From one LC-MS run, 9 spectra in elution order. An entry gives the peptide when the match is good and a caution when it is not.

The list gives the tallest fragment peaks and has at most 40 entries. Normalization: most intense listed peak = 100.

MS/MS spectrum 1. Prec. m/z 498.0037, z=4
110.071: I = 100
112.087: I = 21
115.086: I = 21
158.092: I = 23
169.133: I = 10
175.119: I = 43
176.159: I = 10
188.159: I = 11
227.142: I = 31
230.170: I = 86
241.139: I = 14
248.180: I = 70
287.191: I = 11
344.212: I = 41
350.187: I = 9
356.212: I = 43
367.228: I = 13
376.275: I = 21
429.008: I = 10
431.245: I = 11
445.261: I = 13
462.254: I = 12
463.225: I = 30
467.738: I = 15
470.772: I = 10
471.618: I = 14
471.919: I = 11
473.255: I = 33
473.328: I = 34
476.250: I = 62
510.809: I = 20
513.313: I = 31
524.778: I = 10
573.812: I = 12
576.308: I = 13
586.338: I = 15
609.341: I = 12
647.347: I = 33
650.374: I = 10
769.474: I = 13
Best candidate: [TMT6plex]-NHSGSRT[Phospho]PPVALNSSR
Match probability: 0.50
Not ruled out: [TMT6plex]-NHS[Phospho]GSRTPPVALNSSR, 0.35; [TMT6plex]-NHSGS[Phospho]RTPPVALNSSR, 0.15
The doubt is over which residue is modified.
Species: Homo sapiens
Labelled peaks, assuming the first: 175.119 y1, 463.225 y4, 576.308 y5, 647.347 y6, 344.212 b1, 241.139 b2++, 158.092 y1-NH3, 462.254 y9-NH3++, 476.250 b7-H3PO4++, 524.778 b8-H3PO4++, 110.071 immonium H, 112.087 immonium R-NH3, 230.170 intact tag

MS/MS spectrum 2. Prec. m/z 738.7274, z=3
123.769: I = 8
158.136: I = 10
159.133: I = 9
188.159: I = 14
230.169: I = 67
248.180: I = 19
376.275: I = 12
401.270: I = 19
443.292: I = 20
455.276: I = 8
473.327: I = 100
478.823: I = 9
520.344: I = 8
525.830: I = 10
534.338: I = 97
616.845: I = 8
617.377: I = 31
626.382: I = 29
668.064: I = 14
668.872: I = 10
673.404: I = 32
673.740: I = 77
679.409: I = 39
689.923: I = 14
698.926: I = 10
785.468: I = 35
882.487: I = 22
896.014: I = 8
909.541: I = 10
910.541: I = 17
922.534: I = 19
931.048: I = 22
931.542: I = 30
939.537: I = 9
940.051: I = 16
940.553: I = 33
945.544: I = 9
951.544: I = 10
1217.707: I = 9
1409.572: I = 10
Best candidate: [TMT6plex]-GRPSK[TMT6plex]T[Phospho]PS[Phospho]PSQPK[TMT6plex]
Match probability: 0.70
Not ruled out: [TMT6plex]-GRPS[Phospho]K[TMT6plex]TPS[Phospho]PSQPK[TMT6plex], 0.10; [TMT6plex]-GRPSK[TMT6plex]T[Phospho]PSPS[Phospho]QPK[TMT6plex], 0.05
The doubt is over which residue is modified.
Species: Homo sapiens
Labelled peaks, assuming the first: 376.275 y1, 473.327 y2, 785.468 y5, 443.292 b2, 951.544 y7-H3PO4, 534.338 b6-H3PO4++, 230.169 intact tag

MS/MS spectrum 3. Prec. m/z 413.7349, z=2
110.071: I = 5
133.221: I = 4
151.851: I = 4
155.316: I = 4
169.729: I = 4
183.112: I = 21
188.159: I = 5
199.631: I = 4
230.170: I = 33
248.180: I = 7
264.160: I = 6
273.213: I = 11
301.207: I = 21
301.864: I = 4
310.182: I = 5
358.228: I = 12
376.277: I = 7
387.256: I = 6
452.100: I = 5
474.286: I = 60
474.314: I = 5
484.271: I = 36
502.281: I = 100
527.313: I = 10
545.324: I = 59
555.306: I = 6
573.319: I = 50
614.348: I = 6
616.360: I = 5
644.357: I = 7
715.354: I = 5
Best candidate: [Acetyl]-APAAWLR
Match probability: 0.90
Species: Homo sapiens | Residues the ladder does not order: A1-P2, W5-R7
Labelled peaks: 474.286 y3, 545.324 y4, 616.360 y5, 183.112 a2

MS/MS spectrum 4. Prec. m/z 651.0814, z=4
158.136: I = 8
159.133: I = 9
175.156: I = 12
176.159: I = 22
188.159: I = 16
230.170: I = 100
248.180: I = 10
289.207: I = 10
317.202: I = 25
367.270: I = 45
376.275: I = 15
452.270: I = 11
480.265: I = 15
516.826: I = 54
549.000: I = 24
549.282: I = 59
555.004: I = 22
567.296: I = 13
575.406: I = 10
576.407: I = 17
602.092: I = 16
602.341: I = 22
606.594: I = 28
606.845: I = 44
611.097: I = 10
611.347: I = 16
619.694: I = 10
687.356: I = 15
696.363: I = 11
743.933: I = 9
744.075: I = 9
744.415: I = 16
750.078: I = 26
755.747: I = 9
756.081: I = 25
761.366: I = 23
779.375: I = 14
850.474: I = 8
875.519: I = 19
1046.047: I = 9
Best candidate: [TMT6plex]-SYS[Phospho]PDGK[TMT6plex]ES[Phospho]PSDK[TMT6plex]K[TMT6plex]
Match probability: 0.50
Not ruled out: [TMT6plex]-SYSPDGK[TMT6plex]ES[Phospho]PS[Phospho]DK[TMT6plex]K[TMT6plex], 0.45
The doubt is over which residue is modified.
Species: Homo sapiens
Labelled peaks, assuming the first: 376.275 y1, 367.270 y2++, 516.826 y5++, 317.202 b1, 480.265 b2, 549.282 b3-H3PO4, 761.366 b5-H3PO4, 289.207 a1, 452.270 a2, 230.170 intact tag

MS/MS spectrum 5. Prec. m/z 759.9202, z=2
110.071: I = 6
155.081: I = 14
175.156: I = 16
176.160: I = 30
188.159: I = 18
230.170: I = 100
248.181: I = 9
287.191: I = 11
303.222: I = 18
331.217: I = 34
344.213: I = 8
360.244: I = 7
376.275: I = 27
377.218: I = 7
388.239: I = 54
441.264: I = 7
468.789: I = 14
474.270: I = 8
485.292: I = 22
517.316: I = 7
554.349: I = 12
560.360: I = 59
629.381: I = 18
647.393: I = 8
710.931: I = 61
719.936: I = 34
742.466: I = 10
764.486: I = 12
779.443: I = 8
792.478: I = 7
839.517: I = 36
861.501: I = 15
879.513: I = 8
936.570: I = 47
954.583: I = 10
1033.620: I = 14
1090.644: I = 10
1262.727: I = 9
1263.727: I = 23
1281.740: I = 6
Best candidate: [TMT6plex]-TGPPPIS[Phospho]PSK[TMT6plex]
Match probability: 0.95
Species: Homo sapiens | Residues the ladder does not order: P4-I6, P8-S9
Labelled peaks: 376.275 y1, 560.360 y3, 331.217 b1, 388.239 b2, 485.292 b3, 792.478 b6, 629.381 y4-H3PO4, 742.466 y5-H3PO4, 839.517 y6-H3PO4, 936.570 y7-H3PO4, 468.789 y7-H3PO4++, 1033.620 y8-H3PO4, 517.316 y8-H3PO4++, 1090.644 y9-H3PO4, 861.501 b7-H3PO4, 303.222 a1, 360.244 a2, 764.486 a6, 710.931 parent-H3PO4++, 155.081 int GP, 230.170 intact tag

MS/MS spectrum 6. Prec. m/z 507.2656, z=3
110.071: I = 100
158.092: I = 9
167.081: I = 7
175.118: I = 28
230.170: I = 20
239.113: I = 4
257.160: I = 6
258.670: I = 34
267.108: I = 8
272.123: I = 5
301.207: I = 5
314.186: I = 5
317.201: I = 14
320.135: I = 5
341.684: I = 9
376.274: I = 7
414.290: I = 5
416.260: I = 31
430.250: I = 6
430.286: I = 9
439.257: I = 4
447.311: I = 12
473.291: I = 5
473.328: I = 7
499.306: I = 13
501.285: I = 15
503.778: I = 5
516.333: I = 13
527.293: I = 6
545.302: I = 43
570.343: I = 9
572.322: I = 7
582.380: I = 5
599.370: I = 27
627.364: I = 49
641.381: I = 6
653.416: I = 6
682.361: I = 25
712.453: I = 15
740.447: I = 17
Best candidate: [TMT6plex]-SLS[Phospho]QIHEAAVR
Match probability: 0.99
Species: Homo sapiens | Residues the ladder does not order: S3-I5, A8-V10
Labelled peaks: 175.118 y1, 416.260 y4, 545.302 y5, 682.361 y6, 341.684 y6++, 317.201 b1, 430.286 b2, 158.092 y1-NH3, 257.160 y2-NH3, 527.293 y5-H2O, 499.306 b3-H3PO4, 627.364 b4-H3PO4, 740.447 b5-H3PO4, 439.257 b6-H3PO4++, 503.778 b7-H3PO4++, 239.113 int HE-CO, 267.108 int HE, 272.123 int EAA, 110.071 immonium H, 230.170 intact tag

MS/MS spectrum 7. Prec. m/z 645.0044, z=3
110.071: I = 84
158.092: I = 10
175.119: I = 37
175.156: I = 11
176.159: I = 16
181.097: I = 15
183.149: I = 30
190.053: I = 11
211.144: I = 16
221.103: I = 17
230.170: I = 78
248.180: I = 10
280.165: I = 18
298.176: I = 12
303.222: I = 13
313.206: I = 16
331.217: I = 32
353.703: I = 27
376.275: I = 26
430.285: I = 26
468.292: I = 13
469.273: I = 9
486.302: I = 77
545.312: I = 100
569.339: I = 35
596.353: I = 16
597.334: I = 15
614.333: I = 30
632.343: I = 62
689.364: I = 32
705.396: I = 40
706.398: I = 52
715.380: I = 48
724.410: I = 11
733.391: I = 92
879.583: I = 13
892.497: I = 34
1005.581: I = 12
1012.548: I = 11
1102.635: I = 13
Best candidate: [TMT6plex]-TVDSTPLSVHT[Phospho]PTLR
Match probability: 0.98
Species: Homo sapiens | Residues the ladder does not order: P6-T11, P12-L14
Labelled peaks: 175.119 y1, 486.302 y4, 331.217 b1, 430.285 b2, 545.312 b3, 632.343 b4, 733.391 b5, 158.092 y1-NH3, 468.292 y4-H2O, 469.273 y4-NH3, 569.339 y5-H3PO4, 706.398 y6-H3PO4, 353.703 y6-H3PO4++, 892.497 y8-H3PO4, 1005.581 y9-H3PO4, 1102.635 y10-H3PO4, 614.333 b4-H2O, 715.380 b5-H2O, 1012.548 b8-H2O, 303.222 a1, 705.396 a5, 183.149 int PL-CO, 211.144 int PL, 280.165 int PLS-H2O, 298.176 int PLS, 110.071 immonium H, 230.170 intact tag

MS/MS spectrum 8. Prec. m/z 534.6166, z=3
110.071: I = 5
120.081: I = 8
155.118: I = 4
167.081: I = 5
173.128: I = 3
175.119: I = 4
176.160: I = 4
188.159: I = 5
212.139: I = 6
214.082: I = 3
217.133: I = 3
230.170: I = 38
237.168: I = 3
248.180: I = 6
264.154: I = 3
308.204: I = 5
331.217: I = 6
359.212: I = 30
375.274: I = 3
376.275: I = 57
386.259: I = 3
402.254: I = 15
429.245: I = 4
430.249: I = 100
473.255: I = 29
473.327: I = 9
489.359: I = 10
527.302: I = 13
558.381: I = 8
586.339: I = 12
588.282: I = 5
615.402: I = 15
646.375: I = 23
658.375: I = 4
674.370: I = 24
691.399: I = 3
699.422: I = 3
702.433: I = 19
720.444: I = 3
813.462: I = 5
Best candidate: [TMT6plex]-EAPFQSGS[Phospho]LK[TMT6plex]
Match probability: 0.98
Species: Homo sapiens | Residues the ladder does not order: Q5-S8
Labelled peaks: 376.275 y1, 489.359 y2, 359.212 b1, 430.249 b2, 527.302 b3, 674.370 b4, 558.381 y3-H3PO4, 615.402 y4-H3PO4, 308.204 y4-H3PO4++, 702.433 y5-H3PO4, 331.217 a1, 402.254 a2, 646.375 a4, 120.081 immonium F, 230.170 intact tag

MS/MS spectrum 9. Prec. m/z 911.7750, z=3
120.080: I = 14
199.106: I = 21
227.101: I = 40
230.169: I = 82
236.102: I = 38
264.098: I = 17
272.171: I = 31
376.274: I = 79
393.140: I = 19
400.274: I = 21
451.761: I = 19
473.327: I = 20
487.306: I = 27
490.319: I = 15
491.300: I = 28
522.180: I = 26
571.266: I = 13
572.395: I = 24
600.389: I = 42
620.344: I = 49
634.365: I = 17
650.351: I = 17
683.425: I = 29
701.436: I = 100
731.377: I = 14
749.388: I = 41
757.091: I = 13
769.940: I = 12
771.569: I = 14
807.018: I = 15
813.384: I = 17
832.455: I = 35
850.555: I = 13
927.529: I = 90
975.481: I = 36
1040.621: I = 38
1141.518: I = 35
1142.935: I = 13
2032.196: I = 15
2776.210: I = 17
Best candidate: [TMT6plex]-LGSLTPEIVST[Phospho]PSS[Phospho]PEEEDK[TMT6plex]
Match probability: 0.40
Not ruled out: [TMT6plex]-LGSLTPEIVS[Phospho]TPSS[Phospho]PEEEDK[TMT6plex], 0.15; [TMT6plex]-LGSLTPEIVS[Phospho]T[Phospho]PSSPEEEDK[TMT6plex], 0.10; [TMT6plex]-LGSLTPEIVSTPS[Phospho]S[Phospho]PEEEDK[TMT6plex], 0.10
The doubt is over which residue is modified.
Labelled peaks, assuming the first: 376.274 y1, 491.300 y2, 620.344 y3, 749.388 y4, 975.481 y6, 400.274 b2, 487.306 b3, 600.389 b4, 701.436 b5, 927.529 b7, 1040.621 b8, 731.377 y4-H2O, 683.425 b5-H2O, 572.395 a4, 199.106 int TP, 227.101 int PE, 230.169 intact tag

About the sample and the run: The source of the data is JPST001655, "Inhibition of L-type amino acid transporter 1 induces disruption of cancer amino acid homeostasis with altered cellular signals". The biological material was derived from Homo sapiens. Tryptic phosphopeptides enriched by Fe(III)-IMAC, TMT 10-plex labeled, mixed, high pH C18 fractionated; nano LC-MS/MS on Q Exactive, MS2-based TMT quantitation. Recorded for this sample: material: biliary tract cancer cells; strain: KKU-100; time: 30 min; extract: Fe(III)-IMAC phosphopeptide enrichment. Proteolysis was carried out with trypsin. Mass spectrometer: Q Exactive.